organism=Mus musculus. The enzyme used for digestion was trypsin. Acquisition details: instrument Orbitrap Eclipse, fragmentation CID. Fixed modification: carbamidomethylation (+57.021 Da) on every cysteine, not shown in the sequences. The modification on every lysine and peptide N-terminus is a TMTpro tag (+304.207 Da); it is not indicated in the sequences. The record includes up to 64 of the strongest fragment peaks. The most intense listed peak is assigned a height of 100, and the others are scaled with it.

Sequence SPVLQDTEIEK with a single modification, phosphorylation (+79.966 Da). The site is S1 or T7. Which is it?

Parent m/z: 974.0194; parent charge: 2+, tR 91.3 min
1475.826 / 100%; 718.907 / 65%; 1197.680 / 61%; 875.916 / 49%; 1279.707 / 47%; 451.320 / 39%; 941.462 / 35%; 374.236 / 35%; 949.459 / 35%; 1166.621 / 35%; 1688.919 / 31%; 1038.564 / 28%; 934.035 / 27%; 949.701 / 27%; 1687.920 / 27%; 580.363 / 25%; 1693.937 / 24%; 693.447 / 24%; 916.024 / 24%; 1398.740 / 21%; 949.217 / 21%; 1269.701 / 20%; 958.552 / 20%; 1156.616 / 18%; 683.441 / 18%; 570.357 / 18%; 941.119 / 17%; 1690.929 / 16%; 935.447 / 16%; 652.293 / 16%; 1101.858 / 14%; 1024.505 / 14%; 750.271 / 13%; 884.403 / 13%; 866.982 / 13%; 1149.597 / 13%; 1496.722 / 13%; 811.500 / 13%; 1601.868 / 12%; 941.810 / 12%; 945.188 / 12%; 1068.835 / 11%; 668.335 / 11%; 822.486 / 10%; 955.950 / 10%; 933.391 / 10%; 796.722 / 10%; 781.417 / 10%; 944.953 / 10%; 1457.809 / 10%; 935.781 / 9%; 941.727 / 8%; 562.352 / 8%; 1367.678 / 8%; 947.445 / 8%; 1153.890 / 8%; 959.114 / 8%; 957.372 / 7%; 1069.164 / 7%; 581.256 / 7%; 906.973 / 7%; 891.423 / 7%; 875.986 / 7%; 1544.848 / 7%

The evidence from y7 at 1166.621, y8 at 1279.707 and y10 at 1475.826 fits S1 and not T7. The residue carrying it is S1: S(ph)PVLQDTEIEK.

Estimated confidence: 0.99
Explained peaks: 451.320 is y1, 562.352 is y2-H2O, 570.357 is b3-H3PO4, 580.363 is y2, 668.335 is b3, 683.441 is b4-H3PO4, 693.447 is y3, 781.417 is b4, 811.500 is b5-H3PO4, 822.486 is y4, 1024.505 is b6, 1038.564 is y6, 1149.597 is y7-NH3, 1156.616 is b8-H3PO4, 1166.621 is y7, 1269.701 is b9-H3PO4, 1279.707 is y8, 1367.678 is b9, 1398.740 is b10-H3PO4, 1457.809 is y10-H2O, 1475.826 is y10, 1496.722 is b10